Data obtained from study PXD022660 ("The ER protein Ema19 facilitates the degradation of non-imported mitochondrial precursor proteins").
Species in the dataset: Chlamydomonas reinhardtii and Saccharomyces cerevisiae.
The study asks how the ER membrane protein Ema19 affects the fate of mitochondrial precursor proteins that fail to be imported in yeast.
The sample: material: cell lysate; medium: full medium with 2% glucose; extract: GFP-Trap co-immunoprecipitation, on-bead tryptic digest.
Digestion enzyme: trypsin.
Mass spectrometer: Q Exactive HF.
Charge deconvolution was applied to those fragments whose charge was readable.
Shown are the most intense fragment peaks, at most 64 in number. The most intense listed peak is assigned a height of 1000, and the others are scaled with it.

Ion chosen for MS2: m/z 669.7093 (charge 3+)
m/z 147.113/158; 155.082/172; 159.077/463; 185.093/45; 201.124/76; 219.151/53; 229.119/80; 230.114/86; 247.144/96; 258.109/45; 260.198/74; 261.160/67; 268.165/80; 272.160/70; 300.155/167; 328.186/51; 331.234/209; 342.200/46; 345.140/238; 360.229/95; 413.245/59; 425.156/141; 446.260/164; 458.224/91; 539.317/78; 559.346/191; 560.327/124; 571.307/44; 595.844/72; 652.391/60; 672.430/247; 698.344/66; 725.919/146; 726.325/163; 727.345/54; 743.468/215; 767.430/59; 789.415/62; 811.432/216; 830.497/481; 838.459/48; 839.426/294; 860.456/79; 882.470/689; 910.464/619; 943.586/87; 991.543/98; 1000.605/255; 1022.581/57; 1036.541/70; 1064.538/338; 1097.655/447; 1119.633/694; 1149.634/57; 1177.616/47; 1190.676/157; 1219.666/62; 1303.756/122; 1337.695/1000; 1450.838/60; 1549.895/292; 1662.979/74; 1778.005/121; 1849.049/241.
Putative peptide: unidentified
Neutral mass: 2006.106 Da